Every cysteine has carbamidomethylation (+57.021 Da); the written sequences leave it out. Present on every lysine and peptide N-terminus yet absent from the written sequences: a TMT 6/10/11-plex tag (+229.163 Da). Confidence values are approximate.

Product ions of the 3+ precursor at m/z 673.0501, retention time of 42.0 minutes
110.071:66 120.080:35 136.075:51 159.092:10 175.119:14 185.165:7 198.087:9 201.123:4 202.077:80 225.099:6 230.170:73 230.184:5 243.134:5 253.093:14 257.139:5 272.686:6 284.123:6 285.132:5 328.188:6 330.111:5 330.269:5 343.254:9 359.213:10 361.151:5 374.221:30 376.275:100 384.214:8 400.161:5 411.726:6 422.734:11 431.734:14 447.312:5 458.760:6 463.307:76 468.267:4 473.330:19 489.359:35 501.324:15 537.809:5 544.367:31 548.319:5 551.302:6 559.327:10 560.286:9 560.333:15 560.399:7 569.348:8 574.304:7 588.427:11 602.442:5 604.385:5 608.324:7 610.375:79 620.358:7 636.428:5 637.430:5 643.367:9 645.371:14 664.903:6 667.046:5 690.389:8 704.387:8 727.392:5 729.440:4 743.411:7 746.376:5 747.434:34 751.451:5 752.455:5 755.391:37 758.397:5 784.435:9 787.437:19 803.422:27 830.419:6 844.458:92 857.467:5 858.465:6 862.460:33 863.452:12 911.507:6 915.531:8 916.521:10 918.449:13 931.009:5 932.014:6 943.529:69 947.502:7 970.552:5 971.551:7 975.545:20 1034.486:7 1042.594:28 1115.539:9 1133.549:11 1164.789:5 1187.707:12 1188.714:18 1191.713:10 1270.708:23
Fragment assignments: 376.275 is y1 +K, 463.307 is y2 +S, 610.375 is y3 +F, 747.434 is y4 +H, 374.221 is y4 2+, 862.460 is y5 +D, 431.734 is y5 2+, 975.545 is y6 +I, 537.809 is y7 2+ +V, 359.213 is b1 +E, 559.327 is b3 +LS, 787.437 is b5 +DL, 844.458 is b6 +G, 943.529 is b7 +V, 1042.594 is b8 +V, 1270.708 is b10 +ID, 704.387 is b11 2+ +H, 915.531 is a7, 667.046 is parent-H2O 3+, 201.123 is LS internal, 225.099 is DH-CO internal, 253.093 is DH internal, 257.139 is HF-CO internal, 285.132 is HF internal, 328.188 is VID internal, 400.161 is DHF internal, 110.071 is imm. H, 120.080 is imm. F, 230.170 is intact tag
Peptide matches:
1. ELSDLGVVIDHFSK: 99%
Calculated monoisotopic mass: 2016.1297 Da
Share of listed intensity explained: 53%
Bonds covered: 11 of 13
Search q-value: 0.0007
Measured neutral mass: 2016.128 Da
Order not shown by the fragments: L2-S3, D4-L5

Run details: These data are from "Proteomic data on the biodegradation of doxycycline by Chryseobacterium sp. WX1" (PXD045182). Sample origin: Chryseobacterium sp. P567. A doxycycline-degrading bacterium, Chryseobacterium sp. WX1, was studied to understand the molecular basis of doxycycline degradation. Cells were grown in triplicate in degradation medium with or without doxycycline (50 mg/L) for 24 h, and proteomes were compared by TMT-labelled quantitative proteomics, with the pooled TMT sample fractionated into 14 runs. Conditions of this sample: strain: WX1; material: cells; time: 24 h; medium: doxycycline degradation medium. Peptides were produced with trypsin as the protease. Precursors were fragmented using HCD; instrument: Orbitrap Exploris 480.